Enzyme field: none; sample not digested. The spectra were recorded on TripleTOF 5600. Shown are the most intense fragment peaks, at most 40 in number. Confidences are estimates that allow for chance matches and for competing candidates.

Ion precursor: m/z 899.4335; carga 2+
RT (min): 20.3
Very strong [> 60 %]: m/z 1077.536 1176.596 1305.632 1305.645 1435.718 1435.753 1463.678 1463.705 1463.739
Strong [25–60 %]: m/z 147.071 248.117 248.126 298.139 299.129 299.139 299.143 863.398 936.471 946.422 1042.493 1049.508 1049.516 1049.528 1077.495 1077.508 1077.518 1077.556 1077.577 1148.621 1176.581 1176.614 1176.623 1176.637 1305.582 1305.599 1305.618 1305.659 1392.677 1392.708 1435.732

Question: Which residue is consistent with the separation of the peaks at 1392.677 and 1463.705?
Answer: A residue mass of 71.037, that of alanine (A), matches the observed gap of 71.028.

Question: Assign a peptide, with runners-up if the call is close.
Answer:
* DLSRYNNTLVESASTQ [high]

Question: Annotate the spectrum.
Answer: y2 248.126 | b3-H2O 298.139 | b7 863.398 | b8-H2O 946.422 | y10 1049.508 | b9 1077.536 | b10 1176.596 | b11 1305.645 | b12 1392.677 | a13 1435.718 | b13 1463.705

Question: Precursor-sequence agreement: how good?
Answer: Theory gives m/z 899.4343; the error is then -0.9 ppm.

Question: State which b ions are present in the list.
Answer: b7, b9, b10, b11, b12 and b13.

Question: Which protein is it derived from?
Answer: Tumor necrosis factor receptor superfamily member 19 (TNFRSF19, Q9NS68), residues 374 to 389.